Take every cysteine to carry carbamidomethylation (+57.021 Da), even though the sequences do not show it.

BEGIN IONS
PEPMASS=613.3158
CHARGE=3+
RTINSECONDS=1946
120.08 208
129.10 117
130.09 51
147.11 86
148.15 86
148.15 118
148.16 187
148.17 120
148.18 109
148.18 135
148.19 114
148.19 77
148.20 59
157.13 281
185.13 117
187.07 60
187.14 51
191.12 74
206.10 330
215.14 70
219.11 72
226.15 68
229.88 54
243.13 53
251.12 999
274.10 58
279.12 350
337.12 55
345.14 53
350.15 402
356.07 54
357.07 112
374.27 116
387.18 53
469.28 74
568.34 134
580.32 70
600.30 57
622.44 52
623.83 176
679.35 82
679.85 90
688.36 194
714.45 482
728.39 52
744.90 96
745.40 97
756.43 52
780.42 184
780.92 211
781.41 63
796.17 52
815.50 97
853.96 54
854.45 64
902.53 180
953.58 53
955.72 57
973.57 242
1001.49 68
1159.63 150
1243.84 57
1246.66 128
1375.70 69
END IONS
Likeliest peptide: MFALESGEASTPKDKVK (99%)
Modifications: none
Chemical formula: C80H132N20O27S
Calculated monoisotopic mass: 1836.9292 Da
Precursor mass error: -1.9 ppm
Matched intensity: 71%
Cleavages seen: 11 of 16
Annotation:
120.08 immonium F
129.10 y1-H2O
130.09 y1-NH3
147.11 y1
157.13 int AL-CO
185.13 int AL
187.07 int GE
191.12 int FA-CO
215.14 int LE-CO
219.11 int FA
226.15 int PK
243.13 int LE
251.12 a2
274.10 int ESG
279.12 b2
345.14 int SGEA
350.15 b3
374.27 y3
469.28 int PKDK
568.34 int PKDKV
580.32 y11++
623.83 y12++
679.35 y13-H2O++
679.85 y13-H2O++ isotope
688.36 y13++
714.45 y6
744.90 y14++
745.40 y14++ isotope
780.42 y15++
780.92 y15++ isotope
815.50 y7
902.53 y8
973.57 y9
1159.63 y11
1246.66 y12
1375.70 y13

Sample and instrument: The peptides result from digestion with trypsin. MS/MS acquired on Orbitrap Fusion.